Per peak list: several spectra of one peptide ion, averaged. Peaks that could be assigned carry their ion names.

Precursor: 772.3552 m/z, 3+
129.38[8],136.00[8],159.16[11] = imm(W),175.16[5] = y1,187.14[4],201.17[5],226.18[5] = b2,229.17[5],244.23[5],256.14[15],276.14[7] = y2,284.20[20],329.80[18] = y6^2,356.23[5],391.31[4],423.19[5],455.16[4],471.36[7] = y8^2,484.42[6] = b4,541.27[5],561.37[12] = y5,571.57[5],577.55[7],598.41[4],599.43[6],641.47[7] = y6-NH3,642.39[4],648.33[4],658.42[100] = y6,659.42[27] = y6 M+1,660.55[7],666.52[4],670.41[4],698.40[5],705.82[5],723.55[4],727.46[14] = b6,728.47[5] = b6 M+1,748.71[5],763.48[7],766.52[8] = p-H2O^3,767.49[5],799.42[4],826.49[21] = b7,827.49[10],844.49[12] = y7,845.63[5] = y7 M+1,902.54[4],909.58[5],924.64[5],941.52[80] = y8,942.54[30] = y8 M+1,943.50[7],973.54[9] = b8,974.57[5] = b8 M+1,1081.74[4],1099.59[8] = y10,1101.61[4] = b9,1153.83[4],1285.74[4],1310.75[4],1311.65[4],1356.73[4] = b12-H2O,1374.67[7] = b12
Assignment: KPEEGWVM(ox)QDGTPWPGNNTR
Probability correct: 0.99
Modified residues: oxidation on M8
Matched intensity: 65%

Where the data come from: Organism: Zea mays. Precursor fragmentation: HCD. Fragment m/z values are accurate only to about 0.5.